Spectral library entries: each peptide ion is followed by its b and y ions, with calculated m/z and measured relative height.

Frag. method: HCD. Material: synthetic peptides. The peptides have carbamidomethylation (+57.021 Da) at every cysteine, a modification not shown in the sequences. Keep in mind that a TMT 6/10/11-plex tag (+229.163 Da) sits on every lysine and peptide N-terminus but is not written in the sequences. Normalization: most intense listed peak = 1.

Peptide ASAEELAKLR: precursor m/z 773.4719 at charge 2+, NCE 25
1. 175.119 1.00 y(1)
2. 301.207 0.90 b(1)
3. 717.362 0.84 b(5)
4. 1245.736 0.84 y(9)
5. 829.582 0.71 y(5)
6. 588.319 0.69 b(4)
7. 1371.825 0.69 b(9)
8. 958.625 0.60 y(6)
9. 388.239 0.32 b(2)
10. 1087.667 0.31 y(7)
11. 459.276 0.30 b(3)
12. 686.416 0.29 b(9)++
13. 1158.704 0.29 y(8)
14. 830.446 0.26 b(6)
15. 1258.741 0.26 b(8)
16. 623.372 0.23 y(9)++
17. 716.498 0.23 y(4)
18. 901.483 0.23 b(7)
19. 288.203 0.22 y(2)
20. 479.816 0.17 y(6)++

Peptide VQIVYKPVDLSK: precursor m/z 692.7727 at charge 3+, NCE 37
1. 887.540 1.00 y(6)
2. 693.450 0.73 b(8)++
3. 595.389 0.67 b(6)++
4. 576.392 0.65 y(3)
5. 750.963 0.60 b(9)++
6. 457.297 0.48 b(2)
7. 329.239 0.45 b(1)
8. 570.381 0.39 b(3)
9. 669.450 0.39 b(4)
10. 691.419 0.26 y(4)
11. 874.540 0.23 y(11)++
12. 376.276 0.21 y(1)
13. 463.308 0.21 y(2)
14. 832.513 0.21 b(5)
15. 753.968 0.18 y(9)++
16. 704.434 0.17 y(8)++
17. 622.903 0.13 y(7)++
18. 810.510 0.12 y(10)++
19. 790.487 0.07 y(5)
20. 807.505 0.06 b(10)++
21. 1407.861 0.06 y(8)
22. 851.021 0.05 b(11)++
23. 1244.798 0.05 y(7)
24. 1189.771 0.04 b(6)
25. 643.915 0.03 b(7)++
26. 1506.930 0.03 y(9)
27. 1500.919 0.02 b(9)
28. 444.274 0.01 y(6)++

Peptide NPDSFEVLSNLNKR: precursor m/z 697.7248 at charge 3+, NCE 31
1. 874.481 1.00 y(13)++
2. 344.213 0.85 b(1)
3. 768.441 0.57 y(11)++
4. 556.293 0.39 b(3)
5. 919.436 0.35 b(6)
6. 586.869 0.30 y(8)++
7. 175.119 0.20 y(1)
8. 959.028 0.20 b(13)++
9. 960.579 0.17 y(6)
10. 1018.504 0.17 b(7)
11. 643.325 0.11 b(4)
12. 790.393 0.11 b(5)
13. 480.793 0.09 y(6)++
14. 537.335 0.09 y(7)++
15. 1073.663 0.09 y(7)
16. 380.256 0.07 y(4)++
17. 646.420 0.07 y(3)
18. 266.692 0.04 y(2)++
19. 437.277 0.04 y(5)++
20. 651.391 0.04 y(9)++
21. 724.925 0.04 y(10)++
22. 825.954 0.04 y(12)++
23. 873.547 0.04 y(5)
24. 1131.588 0.04 b(8)
25. 323.714 0.02 y(3)++
26. 441.266 0.02 b(2)
27. 759.504 0.02 y(4)

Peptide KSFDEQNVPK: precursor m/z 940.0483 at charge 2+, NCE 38
1. 473.328 1.00 y(2)
2. 1307.700 0.29 b(7)
3. 654.353 0.27 b(7)++
4. 936.555 0.27 b(4)
5. 587.428 0.17 b(1)
6. 1406.768 0.14 b(8)
7. 376.276 0.10 y(1)
8. 597.332 0.10 b(6)++
9. 572.397 0.07 y(3)
10. 943.541 0.07 y(6)
11. 703.888 0.06 b(8)++
12. 1065.598 0.06 b(5)
13. 1193.657 0.05 b(6)
14. 674.460 0.04 b(2)
15. 686.440 0.04 y(4)
16. 814.498 0.04 y(5)
17. 821.529 0.03 b(3)
18. 1292.668 0.03 y(9)
19. 533.303 0.02 b(5)++

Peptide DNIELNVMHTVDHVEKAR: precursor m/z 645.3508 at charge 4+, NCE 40
1. 701.367 1.00 b(4)
2. 484.796 0.68 y(6)++
3. 175.119 0.63 y(1)
4. 572.324 0.60 b(3)
5. 459.240 0.56 b(2)
6. 642.367 0.48 y(9)++
7. 814.451 0.44 b(5)
8. 928.494 0.44 b(6)
9. 345.197 0.33 b(1)
10. 710.897 0.27 y(10)++
11. 591.843 0.16 y(8)++
12. 968.584 0.16 y(6)
13. 776.417 0.14 y(11)++
14. 732.457 0.13 y(4)
15. 1027.562 0.12 b(7)
16. 542.309 0.11 y(7)++
17. 1083.611 0.10 y(7)
18. 831.525 0.09 y(5)
19. 603.414 0.07 y(3)
20. 246.156 0.06 y(2)
21. 302.211 0.06 y(3)++
22. 1182.679 0.06 y(8)
23. 1158.603 0.05 b(8)
24. 416.266 0.04 y(5)++
25. 1283.727 0.04 y(9)
26. 698.858 0.03 b(10)++

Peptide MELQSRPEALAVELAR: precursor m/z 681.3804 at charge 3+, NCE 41
1. 175.119 1.00 y(1)
2. 728.395 0.85 b(11)++
3. 1068.605 0.68 y(10)
4. 842.451 0.65 b(13)++
5. 490.253 0.64 b(2)
6. 603.337 0.42 b(3)
7. 692.876 0.41 b(10)++
8. 359.240 0.40 y(3)
9. 777.929 0.35 b(12)++
10. 731.396 0.32 b(4)
11. 658.388 0.28 y(6)
12. 636.334 0.24 b(9)++
13. 361.211 0.21 b(1)
14. 776.944 0.20 y(14)++
15. 600.816 0.19 b(8)++
16. 487.768 0.18 b(6)++
17. 771.472 0.18 y(7)
18. 488.283 0.17 y(4)
19. 587.351 0.15 y(5)
20. 818.428 0.13 b(5)
21. 841.465 0.12 y(15)++
22. 971.552 0.11 y(9)
23. 246.156 0.10 y(2)
24. 934.511 0.09 b(15)++
25. 720.402 0.05 y(13)++
26. 898.993 0.05 b(14)++
27. 656.373 0.04 y(12)++
28. 1455.783 0.03 b(11)
29. 534.806 0.02 y(10)++
30. 536.295 0.02 b(7)++
31. 612.857 0.02 y(11)++
32. 974.529 0.02 b(6)
33. 1200.624 0.02 b(8)
34. 1271.661 0.02 b(9)
35. 1683.894 0.02 b(13)
36. 1384.746 0.01 b(10)